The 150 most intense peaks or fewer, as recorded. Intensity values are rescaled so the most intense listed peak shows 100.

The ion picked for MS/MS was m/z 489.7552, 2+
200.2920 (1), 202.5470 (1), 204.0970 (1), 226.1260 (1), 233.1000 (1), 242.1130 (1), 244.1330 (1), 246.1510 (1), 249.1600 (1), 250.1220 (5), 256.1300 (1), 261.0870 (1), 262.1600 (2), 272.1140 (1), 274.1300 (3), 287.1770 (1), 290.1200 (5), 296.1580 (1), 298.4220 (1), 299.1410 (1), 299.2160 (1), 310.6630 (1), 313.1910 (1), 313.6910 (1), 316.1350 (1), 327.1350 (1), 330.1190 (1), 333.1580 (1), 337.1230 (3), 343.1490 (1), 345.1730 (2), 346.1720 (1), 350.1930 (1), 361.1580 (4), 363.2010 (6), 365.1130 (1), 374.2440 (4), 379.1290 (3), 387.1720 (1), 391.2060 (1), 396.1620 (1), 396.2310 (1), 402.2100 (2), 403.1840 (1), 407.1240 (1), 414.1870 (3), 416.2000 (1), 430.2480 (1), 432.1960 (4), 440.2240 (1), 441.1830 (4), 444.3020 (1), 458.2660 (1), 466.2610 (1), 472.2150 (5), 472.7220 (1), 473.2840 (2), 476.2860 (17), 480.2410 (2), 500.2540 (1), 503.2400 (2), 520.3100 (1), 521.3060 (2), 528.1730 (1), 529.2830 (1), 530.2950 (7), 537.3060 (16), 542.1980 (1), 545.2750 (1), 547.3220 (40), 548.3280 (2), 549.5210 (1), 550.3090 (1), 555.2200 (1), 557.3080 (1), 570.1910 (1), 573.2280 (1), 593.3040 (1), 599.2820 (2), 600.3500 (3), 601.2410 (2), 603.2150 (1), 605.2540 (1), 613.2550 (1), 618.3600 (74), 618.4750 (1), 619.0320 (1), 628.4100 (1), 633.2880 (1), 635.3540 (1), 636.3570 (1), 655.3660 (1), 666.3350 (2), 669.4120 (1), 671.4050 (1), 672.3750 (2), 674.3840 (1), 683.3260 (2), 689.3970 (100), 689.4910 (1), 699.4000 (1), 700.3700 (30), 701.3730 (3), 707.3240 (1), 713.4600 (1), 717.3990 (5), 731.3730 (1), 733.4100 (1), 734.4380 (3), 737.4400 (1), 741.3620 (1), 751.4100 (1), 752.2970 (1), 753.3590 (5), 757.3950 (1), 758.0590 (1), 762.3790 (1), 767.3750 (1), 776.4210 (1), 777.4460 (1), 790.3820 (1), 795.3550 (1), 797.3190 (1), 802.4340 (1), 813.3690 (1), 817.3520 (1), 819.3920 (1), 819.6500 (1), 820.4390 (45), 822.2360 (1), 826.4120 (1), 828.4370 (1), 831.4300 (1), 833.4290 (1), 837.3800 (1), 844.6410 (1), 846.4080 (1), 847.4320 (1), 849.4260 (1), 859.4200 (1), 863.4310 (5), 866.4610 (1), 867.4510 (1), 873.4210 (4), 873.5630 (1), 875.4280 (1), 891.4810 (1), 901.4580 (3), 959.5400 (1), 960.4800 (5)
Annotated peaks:
* 290.1200 = b3
* 343.1490 = b4-H2O
* 346.1720 = y3-NH3
* 361.1580 = b4
* 363.2010 = y3
* 402.2100 = y8-NH3++
* 414.1870 = b5-H2O
* 432.1960 = b5
* 476.2860 = y4
* 530.2950 = y5-NH3
* 547.3220 = y5
* 548.3280 = y5 isotope
* 600.3500 = y6-H2O
* 618.3600 = y6
* 672.3750 = y7-NH3
* 689.3970 = y7
* 802.4340 = y8-H2O
* 820.4390 = y8
* 891.4810 = y9
Likeliest peptide: SAMAAALTSR
Assignment confidence: 99%
Mods: none
Molecular formula: C39H71N13O14S
Calculated mass: 977.4964 Da
Precursor mass error: -0.6 ppm
Backbone bonds with an ion: 7 of 9
Measured neutral mass: 977.496 Da
Residues the ladder does not order: T8-R10

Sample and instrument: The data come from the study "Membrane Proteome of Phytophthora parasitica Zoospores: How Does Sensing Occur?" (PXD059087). The sample comes from Phytophthora nicotianae. The proteins were cleaved with trypsin. The spectra were recorded on timsTOF Pro.